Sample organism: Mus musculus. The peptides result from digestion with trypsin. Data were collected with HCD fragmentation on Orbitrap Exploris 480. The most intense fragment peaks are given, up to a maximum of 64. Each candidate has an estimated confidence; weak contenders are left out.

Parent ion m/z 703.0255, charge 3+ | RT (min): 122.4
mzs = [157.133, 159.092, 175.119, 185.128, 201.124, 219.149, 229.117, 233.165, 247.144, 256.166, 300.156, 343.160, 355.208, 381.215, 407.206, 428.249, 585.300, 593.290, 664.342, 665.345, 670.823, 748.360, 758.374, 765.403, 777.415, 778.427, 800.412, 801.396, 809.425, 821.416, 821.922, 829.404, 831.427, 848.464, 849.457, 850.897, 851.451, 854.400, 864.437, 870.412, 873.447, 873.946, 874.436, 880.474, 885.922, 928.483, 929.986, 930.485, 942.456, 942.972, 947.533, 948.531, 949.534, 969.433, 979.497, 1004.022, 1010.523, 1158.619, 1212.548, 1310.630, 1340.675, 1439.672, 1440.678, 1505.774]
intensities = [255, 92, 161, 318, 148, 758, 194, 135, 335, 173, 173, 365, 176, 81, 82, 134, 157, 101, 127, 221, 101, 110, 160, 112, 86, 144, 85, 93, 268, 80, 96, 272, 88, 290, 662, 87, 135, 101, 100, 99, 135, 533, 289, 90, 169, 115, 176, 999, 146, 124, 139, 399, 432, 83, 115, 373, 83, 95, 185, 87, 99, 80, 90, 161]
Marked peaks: 381.215 (y3 +FSK) | 880.474 (y7) | 1310.630 (y10 +DWE) | 1439.672 (y11 +E) | 185.128 (b2 +LA) | 256.166 (b3 +A) | 157.133 (a2) | 159.092 (imm(W)) | 1440.678 (y11 M+1)
Rank 1: LAALADLEDWEELEKFSK
Confidence in the match: 90%
Not ruled out: -
Modifications: none
Elemental formula: C96H147N21O32
Precursor error: +1.2 ppm
Cleavages seen: 6 of 17
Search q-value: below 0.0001
Source protein: Vacuolar protein sorting-associated protein 16 homolog (Vps16, Q920Q4)
Residues the ladder does not order: L1-A2, L4-L7, D9-E11, E12-K15, F16-K18
Likely also present: LDNLVAIFDINR (2+), giving 175.119 (y1) | 229.117 (b2) | 343.160 (b3) | 664.342 (y5) | 848.464 (y7) | 947.533 (y8)